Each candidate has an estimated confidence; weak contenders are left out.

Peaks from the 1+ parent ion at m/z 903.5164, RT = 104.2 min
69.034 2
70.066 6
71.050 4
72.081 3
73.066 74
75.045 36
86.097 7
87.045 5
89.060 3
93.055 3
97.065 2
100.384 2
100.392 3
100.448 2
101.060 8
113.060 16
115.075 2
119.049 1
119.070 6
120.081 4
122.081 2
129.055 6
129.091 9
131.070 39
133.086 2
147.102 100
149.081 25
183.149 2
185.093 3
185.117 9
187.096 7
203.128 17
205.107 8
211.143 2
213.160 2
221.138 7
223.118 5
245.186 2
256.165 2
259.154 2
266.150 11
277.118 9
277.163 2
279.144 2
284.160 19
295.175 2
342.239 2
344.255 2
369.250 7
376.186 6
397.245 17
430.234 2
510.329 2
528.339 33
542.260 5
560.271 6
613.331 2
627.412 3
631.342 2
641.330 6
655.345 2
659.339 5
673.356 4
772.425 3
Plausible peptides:
1) FEVPSVLL, probability 99%
PTMs: none; Chemical formula: C44H70N8O12; Mass error: -2.4 ppm; From protein: Actin-related protein 10 (ACTR10, Q9NZ32); Protein positions: 113-120; Protein's organism: Homo sapiens; Order not shown by the fragments: F1-E2, P4-S5
Assignments: 245.19: y2 | 344.26: y3 | 528.34: y5 | 627.41: y6 | 277.12: b2 | 376.19: b3 | 560.27: b5 | 659.34: b6 | 772.43: b7 | 510.33: y5-H2O | 542.26: b5-H2O | 641.33: b6-H2O | 631.34: a6 | 70.07: immonium P | 72.08: immonium V | 86.10: immonium L/I | 120.08: immonium F

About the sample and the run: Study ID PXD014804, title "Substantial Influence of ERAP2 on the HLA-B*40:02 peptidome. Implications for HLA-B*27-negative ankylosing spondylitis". Origin (species): Homo sapiens. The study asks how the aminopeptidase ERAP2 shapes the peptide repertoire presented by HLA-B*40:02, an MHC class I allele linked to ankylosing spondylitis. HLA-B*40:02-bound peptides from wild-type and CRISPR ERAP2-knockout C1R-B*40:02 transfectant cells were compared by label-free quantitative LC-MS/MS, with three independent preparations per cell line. Conditions of this sample: strain: HMy2.C1R transfected with HLA-B*40:02; material: B lymphoblastoid cells; extract: HLA class I-bound peptides (W6/32 immunoaffinity, acid elution). The experiment did not involve protease digestion of the sample. The measurements used Q Exactive as the mass spectrometer and HCD for fragmentation.